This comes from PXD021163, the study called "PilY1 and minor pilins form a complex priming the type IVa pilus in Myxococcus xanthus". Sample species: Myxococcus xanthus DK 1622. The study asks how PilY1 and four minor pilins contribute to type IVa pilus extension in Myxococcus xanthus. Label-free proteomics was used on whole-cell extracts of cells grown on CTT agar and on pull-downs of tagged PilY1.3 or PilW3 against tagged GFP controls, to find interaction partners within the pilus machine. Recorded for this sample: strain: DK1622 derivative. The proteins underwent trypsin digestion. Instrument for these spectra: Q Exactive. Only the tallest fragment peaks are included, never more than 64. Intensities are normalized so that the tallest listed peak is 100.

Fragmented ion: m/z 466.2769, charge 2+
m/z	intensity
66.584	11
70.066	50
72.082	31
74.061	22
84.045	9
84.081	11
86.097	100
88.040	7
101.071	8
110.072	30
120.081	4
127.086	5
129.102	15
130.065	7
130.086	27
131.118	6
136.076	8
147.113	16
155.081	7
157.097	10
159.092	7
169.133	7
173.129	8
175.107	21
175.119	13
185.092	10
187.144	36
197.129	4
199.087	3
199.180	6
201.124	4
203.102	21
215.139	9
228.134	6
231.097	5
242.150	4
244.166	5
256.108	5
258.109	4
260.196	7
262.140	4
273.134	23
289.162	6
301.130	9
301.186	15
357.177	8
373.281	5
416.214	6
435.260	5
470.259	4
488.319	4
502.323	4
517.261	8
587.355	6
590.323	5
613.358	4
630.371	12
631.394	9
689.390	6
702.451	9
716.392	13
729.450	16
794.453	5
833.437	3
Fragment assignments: y1 147.113; y2 260.196; y3 373.281; y4 502.323; y6 729.450; b2 203.102; y1-H2O 129.102; y1-NH3 130.086; y5-NH3 613.358; b2-H2O 185.092; a1 74.061; a2 175.107; int VQE 357.177; int VQEI 470.259; immonium V 72.082; immonium E-H2O 84.045; immonium K-NH3 84.081; immonium L/I 86.097; immonium Q 101.071
Leading candidate: TTVQEILK
Conf.: confident, 99%
Chemical formula: C41H74N10O14
Precursor error: +0.7 ppm
Matched intensity: 45%
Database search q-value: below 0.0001
Protein match: Cysteine synthase (cysK, Q1DC00)
Protein positions: 155-162
Neutral mass: 930.539 Da